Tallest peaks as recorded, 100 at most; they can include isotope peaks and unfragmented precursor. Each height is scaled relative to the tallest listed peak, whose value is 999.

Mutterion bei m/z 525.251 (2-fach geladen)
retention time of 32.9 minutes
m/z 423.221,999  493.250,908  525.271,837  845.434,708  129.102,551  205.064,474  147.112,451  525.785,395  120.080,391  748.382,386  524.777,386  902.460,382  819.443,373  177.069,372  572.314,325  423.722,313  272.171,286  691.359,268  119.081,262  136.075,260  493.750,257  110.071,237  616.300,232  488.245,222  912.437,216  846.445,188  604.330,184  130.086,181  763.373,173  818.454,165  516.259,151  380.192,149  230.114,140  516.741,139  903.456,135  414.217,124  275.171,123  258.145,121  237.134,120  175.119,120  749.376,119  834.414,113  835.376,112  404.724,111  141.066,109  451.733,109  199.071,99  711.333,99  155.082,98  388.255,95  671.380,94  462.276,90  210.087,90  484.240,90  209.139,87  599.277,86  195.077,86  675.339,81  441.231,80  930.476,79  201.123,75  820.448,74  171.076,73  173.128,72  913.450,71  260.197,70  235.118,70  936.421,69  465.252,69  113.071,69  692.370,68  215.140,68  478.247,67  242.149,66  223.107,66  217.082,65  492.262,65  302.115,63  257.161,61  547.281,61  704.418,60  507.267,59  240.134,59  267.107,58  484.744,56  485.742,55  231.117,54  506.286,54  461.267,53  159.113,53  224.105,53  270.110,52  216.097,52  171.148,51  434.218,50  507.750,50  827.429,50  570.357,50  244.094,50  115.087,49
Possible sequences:
1) M[Oxidation]GPGSSELQK (secure)
Formula: C42H72N12O17S; Intensity explained: 45%; Backbone bonds with an ion: 8 of 9; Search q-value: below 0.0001; Stretches of unproven order: S6-E7
Peaks accounted for: y8++ (423.22), parent-CH4SO++ (493.25), y8 (845.43), y1-H2O (129.10), b2 (205.06), y1 (147.11), y7 (748.38), y9 (902.46), a2 (177.07), y8++ 13C (423.72), y6 (691.36), parent-CH4SO++ 13C (493.75), y5 (604.33), y1-NH3 (130.09), parent-NH3++ (516.74), y9 13C (903.46), y8-H2O++ (414.22), y2 (275.17), y2-NH3 (258.15), b2-CH4SO (141.07), y9++ (451.73), b8-CH4SO (711.33), y3 (388.26), b3 (302.12), y2-H2O (257.16), y8-H2O (827.43)

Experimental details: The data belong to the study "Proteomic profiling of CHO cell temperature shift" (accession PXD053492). In terms of species, the sample is from Cricetulus griseus. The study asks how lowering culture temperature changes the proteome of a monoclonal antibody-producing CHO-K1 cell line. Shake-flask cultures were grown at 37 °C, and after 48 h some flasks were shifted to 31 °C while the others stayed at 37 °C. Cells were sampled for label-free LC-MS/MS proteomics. Experimental condition: strain: CHO-K1 (monoclonal antibody producing); material: cells; medium: SFM-II; treatment: 37 °C (no shift). Digested with trypsin. How were the spectra acquired? On Orbitrap Eclipse, using HCD.